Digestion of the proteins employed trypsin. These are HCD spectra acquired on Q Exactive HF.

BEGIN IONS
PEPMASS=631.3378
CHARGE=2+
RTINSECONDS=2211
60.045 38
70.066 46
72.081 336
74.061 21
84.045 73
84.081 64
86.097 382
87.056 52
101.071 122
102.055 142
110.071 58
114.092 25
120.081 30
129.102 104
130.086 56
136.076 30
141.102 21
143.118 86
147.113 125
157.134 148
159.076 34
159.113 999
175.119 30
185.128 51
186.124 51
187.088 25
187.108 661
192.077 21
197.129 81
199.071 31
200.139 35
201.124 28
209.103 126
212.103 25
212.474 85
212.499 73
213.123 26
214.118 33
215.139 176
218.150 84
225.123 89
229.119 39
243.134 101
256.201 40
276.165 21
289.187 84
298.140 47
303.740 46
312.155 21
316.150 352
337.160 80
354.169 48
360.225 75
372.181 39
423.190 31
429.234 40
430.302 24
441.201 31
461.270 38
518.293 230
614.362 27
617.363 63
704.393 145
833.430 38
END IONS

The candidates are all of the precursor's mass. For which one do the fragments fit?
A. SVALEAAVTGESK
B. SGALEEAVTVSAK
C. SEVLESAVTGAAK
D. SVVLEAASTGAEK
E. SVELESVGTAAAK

Candidate E. How many b and y ions does each candidate match? 2 for A, 2 for B, 8 for C, 2 for D and 12 for E.

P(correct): 0.99
Fragment matches:
159.113 a2
187.108 b2
86.097 Imm-L/I
316.150 b3
72.081 Imm-V
518.293 y6
215.139 int(EL-CO)
704.393 y8
102.055 Imm-E
147.113 y1
129.102 y1-H2O
243.134 int(EL)
225.123 int(EL-H2O)
289.187 y3
218.150 y2
360.225 y4
84.045 Imm-E-H2O
84.081 Imm-K-NH3
617.363 y7
130.086 y1-NH3
298.140 b3-H2O
429.234 b4
229.119 int(VE)
461.270 y5
833.430 y9
60.045 a1
200.139 y2-H2O
159.076 int(GT)
214.118 int(AAA)
201.124 y2-NH3
74.061 Imm-T